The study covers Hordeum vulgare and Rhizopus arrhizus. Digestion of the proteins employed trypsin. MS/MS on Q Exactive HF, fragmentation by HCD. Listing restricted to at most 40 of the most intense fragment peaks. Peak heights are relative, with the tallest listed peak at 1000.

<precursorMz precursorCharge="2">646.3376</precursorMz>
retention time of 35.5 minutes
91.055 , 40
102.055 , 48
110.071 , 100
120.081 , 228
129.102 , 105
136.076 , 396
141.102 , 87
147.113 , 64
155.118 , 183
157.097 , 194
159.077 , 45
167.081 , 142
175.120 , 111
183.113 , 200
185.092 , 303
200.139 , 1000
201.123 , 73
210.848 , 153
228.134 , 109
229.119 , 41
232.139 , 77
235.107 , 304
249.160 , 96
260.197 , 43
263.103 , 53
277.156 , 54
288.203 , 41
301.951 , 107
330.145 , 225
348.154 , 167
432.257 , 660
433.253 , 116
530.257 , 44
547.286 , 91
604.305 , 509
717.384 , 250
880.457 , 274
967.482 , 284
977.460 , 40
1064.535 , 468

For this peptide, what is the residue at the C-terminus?
Residue: arginine (R).

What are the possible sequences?
NLPSYLGN[+0.9840]SIGR
How sure: secure, 98%

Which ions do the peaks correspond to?
m/z 175.120: y1
m/z 232.139: y2
m/z 432.257: y4
m/z 547.286: y5
m/z 604.305: y6
m/z 717.384: y7
m/z 880.457: y8
m/z 967.482: y9
m/z 1064.535: y10
m/z 228.134: b2
m/z 530.257: y5-NH3
m/z 200.139: a2
m/z 157.097: int. PS-CO
m/z 167.081: int. PS-H2O
m/z 183.113: int. SI-H2O
m/z 185.092: int. PS
m/z 201.123: int. SI
m/z 249.160: int. YL-CO
m/z 277.156: int. YL
m/z 330.145: int. PSY-H2O
m/z 348.154: int. PSY
m/z 136.076: immonium Y